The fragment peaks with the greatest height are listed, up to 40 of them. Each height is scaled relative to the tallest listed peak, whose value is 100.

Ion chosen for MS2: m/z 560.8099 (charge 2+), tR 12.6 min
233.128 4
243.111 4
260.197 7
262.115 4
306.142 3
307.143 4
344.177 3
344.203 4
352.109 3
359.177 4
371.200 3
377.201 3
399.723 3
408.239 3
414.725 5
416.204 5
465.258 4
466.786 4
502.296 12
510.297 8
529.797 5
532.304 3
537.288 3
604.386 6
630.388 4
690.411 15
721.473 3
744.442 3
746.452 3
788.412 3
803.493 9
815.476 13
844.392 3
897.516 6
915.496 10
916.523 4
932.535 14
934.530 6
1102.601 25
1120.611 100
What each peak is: [(260.197, "y2"), (502.296, "y5"), (630.388, "y6"), (744.442, "y7"), (815.476, "y8"), (408.239, "y8^2"), (916.523, "y9"), (532.304, "y10^2"), (306.142, "b3"), (399.723, "y8-NH3^2"), (359.177, "b4-H2O"), (844.392, "b9-NH3"), (1120.611, "p")]
Leading candidate: GFTANKGGQIK
Confidence in the match: confident, 99%
Other candidates: n/a
Modifications: none | Formula: C49H81N15O15 | Mass error: +1.4 ppm | Matched intensity: 50% | Bonds covered: 7 of 10 | Residues the ladder does not order: G7-Q9, I10-K11

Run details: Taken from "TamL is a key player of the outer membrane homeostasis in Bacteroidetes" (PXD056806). This one is from Flavobacterium johnsoniae. Recorded for this sample: medium: CYE medium. Protease used: trypsin. Instrument | timsTOF Pro.